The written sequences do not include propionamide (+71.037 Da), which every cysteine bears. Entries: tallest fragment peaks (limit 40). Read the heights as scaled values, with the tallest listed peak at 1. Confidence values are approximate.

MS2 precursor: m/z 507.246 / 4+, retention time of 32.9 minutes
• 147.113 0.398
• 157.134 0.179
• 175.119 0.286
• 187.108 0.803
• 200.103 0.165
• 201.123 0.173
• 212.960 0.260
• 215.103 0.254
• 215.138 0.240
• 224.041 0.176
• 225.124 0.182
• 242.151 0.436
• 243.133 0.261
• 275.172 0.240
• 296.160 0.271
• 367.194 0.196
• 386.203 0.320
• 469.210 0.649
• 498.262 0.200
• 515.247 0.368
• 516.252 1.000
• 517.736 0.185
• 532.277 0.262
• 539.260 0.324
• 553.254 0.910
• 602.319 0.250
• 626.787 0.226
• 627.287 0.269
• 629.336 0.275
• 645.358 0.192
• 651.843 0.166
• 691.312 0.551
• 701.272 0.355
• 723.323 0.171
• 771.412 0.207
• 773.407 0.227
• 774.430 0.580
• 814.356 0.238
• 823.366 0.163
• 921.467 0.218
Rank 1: DVEEGRHNPAFELQEQK - 0.99
PTMs: none; Chemical formula: C86H132N26O31; Share of listed intensity explained: 56%; Taxon: Bos taurus; Neutral mass: 2024.955 Da; Residues the ladder does not order: D1-V2, E3-H7, Q14-E15
Ions assigned: y1 at 147.11; a2 at 187.11; b2 at 215.10; internal EL-CO at 215.14; internal EL-H2O at 225.12; internal LQ at 242.15; internal EL at 243.13; y2 at 275.17; y3-H2O at 386.20; b8++ at 469.21; y4-NH3 at 515.25; b9++ at 517.74; y4 at 532.28; b10++ at 553.25; b11++ at 626.79; b16+++ at 627.29; y5 at 645.36; b12++ at 691.31; b7 at 823.37; y7 at 921.47

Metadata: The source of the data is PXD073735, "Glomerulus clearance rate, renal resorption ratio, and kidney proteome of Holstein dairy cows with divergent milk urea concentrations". The sample was prepared from Bos taurus. The sample: strain: German Holstein; material: kidney cortex and medulla; medium: total mixed ration, 15% crude protein. Proteolytic enzyme: trypsin. Acquired on Q Exactive HF.